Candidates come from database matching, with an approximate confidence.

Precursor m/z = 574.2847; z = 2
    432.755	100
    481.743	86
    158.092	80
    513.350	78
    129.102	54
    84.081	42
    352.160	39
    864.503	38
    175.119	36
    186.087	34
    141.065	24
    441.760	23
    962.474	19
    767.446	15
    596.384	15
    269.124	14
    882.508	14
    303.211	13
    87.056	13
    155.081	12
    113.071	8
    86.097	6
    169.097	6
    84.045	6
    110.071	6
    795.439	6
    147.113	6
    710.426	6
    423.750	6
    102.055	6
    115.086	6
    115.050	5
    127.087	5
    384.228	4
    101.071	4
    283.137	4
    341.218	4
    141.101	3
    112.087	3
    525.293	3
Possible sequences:
1. NAPGNT(+79.97)PIKR, near certain
Mods: phosphorylation on T6
Monoisotopic mass: 1146.5547 Da
Precursor error: +0.2 ppm
Intensity explained: 75%
Precursor neutral mass: 1146.555 Da
Ions assigned: 84.081 imm. K-NH3, 86.097 imm. L/I, 87.056 a1, 112.087 imm. R-NH3, 127.087 PG-CO internal, 141.101 AP-CO internal, 155.081 PG internal, 158.092 a2, 169.097 AP internal, 175.119 y1, 186.087 b2, 269.124 PGN internal, 283.137 b3, 303.211 y2, 384.228 y7-H3PO4++, 432.755 y8-H3PO4++, 481.743 y8++, 513.350 y4, 525.293 precursor-H3PO4++, 596.384 y5-H3PO4, 710.426 y6-H3PO4, 767.446 y7-H3PO4, 864.503 y8-H3PO4, 962.474 y8

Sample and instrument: The origin of the sample is Xenopus tropicalis. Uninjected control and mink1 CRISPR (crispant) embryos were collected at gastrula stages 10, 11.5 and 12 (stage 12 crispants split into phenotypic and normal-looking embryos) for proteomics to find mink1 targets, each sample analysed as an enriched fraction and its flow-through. The sample: material: whole embryo lysate, soluble fraction; genotype: wild type; treatment: uninjected control; time: stage 10. MS used: LTQ Orbitrap Elite.